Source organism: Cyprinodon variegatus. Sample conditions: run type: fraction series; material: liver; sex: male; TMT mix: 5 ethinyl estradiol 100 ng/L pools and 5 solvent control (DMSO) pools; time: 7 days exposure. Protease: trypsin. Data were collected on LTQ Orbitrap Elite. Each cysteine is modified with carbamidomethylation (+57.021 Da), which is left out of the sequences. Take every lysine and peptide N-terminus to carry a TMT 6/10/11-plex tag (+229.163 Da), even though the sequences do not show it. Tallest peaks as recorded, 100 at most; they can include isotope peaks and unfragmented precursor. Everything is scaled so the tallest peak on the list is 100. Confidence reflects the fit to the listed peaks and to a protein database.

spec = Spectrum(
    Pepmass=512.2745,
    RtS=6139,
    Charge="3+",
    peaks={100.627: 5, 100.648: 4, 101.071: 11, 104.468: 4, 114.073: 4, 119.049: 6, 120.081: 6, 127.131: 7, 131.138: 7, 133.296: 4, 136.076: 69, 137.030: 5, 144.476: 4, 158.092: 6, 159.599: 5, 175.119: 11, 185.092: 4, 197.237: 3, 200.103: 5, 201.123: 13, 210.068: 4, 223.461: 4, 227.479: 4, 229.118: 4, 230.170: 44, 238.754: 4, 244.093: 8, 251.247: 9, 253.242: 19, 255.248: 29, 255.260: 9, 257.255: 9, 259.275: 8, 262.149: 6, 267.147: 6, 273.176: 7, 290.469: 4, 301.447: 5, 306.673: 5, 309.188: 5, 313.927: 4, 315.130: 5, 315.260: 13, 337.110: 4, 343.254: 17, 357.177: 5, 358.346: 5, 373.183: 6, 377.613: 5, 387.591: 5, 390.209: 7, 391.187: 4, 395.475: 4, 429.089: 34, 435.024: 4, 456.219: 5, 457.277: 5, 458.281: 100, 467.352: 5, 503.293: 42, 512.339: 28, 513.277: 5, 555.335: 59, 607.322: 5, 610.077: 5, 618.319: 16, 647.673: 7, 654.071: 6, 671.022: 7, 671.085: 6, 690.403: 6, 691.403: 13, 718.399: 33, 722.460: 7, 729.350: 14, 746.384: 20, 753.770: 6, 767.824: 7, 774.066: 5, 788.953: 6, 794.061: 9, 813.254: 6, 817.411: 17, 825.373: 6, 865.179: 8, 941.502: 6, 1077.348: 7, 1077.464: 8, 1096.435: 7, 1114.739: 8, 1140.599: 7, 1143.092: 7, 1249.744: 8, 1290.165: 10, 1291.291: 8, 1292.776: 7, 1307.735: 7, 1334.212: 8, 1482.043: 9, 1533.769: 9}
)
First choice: LDPYAQDLQSR
Assignment confidence: 0.99
PTMs: only the fixed ones; Molecular formula: C64[13C]4H108N17[15N]O22; Explained intensity: 51%; Cleavages seen: 10 of 10; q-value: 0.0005; Observed mass: 1533.802 Da
Peak assignments:
* 175.119 = y1+
* 262.149 = y2+
* 390.209 = y3+
* 503.293 = y4+
* 618.319 = y5+
* 746.384 = y6+
* 817.411 = y7+
* 343.254 = b1+
* 458.281 = b2+
* 555.335 = b3+
* 718.399 = b4+
* 158.092 = y1-NH3+
* 373.183 = y3-NH3+
* 729.350 = y6-NH3+
* 315.260 = a1+
* 690.403 = a4+
* 200.103 = internal AQ
* 201.123 = internal DL-CO
* 229.118 = internal DL
* 244.093 = internal QD
* 315.130 = internal AQD
* 357.177 = internal QDL
* 101.071 = immonium Q
* 136.076 = immonium Y
* 230.170 = whole tag
* 127.131 = reporter
* 131.138 = reporter